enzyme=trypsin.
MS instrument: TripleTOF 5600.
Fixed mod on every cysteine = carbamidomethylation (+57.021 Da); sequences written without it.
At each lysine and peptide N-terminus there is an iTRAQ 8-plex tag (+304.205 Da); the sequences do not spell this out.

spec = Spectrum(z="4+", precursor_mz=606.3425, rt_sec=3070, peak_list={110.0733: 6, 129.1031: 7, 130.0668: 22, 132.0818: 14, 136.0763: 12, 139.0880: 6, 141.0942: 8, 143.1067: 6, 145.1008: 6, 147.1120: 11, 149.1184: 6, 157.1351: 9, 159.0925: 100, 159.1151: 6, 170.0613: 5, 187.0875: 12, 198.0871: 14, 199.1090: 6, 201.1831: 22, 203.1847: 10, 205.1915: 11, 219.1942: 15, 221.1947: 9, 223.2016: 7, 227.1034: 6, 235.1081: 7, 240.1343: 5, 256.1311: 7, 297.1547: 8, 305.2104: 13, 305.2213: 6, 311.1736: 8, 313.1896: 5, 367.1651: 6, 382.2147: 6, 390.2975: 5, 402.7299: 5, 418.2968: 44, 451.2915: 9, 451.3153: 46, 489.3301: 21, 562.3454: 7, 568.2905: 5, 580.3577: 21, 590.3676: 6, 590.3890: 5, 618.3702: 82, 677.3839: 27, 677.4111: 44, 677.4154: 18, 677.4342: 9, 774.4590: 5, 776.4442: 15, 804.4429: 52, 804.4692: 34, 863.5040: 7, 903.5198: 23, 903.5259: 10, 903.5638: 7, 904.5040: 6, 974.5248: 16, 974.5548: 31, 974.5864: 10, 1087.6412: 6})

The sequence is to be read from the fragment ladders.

The 4+ precursor at m/z 606.3425 corresponds to a neutral mass of 2421.341 Da.

Start at 19.018 (water plus a proton) and follow the y series from the C-terminus:
y1 451.3153: +432.2975 = K(+304.21)
y2 580.3577: +129.0424 = E
y3 677.4154: +97.0577 = P
y4 863.5040: +186.0886 = W
Between the last y ion and the whole peptide (MH+): 1558.84 = residues not identified by this step

Reading the b ions from the N-terminus, with a proton (1.007) as the start:
b1 418.2968: +417.2895 = L/I with the terminal +304.21
b2 489.3301: +71.0333 = A
b3 618.3702: +129.0401 = E
b4 804.4429: +186.0727 = W
b5 903.5259: +99.0830 = V
b6 974.5548: +71.0289 = A
b7 1087.6412: +113.0864 = L/I

Joining the ladders at b 1087.6412 and y 863.5040: 472.21 = residues not identified by this step

These steps get as far as LAEWVAL<gap 472.21>WPEK, leaving the gaps open. Leu and Ile weigh the same, so both are written L.

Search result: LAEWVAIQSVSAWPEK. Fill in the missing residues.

472.21: QSVSA, 472.228 by calculation
Peptide mass: 2421.352 Da (calculated).

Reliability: 0.99
Assignments: 451.3153 y1, 580.3577 y2, 677.4154 y3, 863.5040 y4, 418.2968 b1, 489.3301 b2, 618.3702 b3, 804.4429 b4, 903.5259 b5, 974.5548 b6, 1087.6412 b7, 562.3454 y2-18, 390.2975 a1, 590.3890 a3, 227.1034 internal-PE, 159.0925 Imm-W, 305.2104 intact tag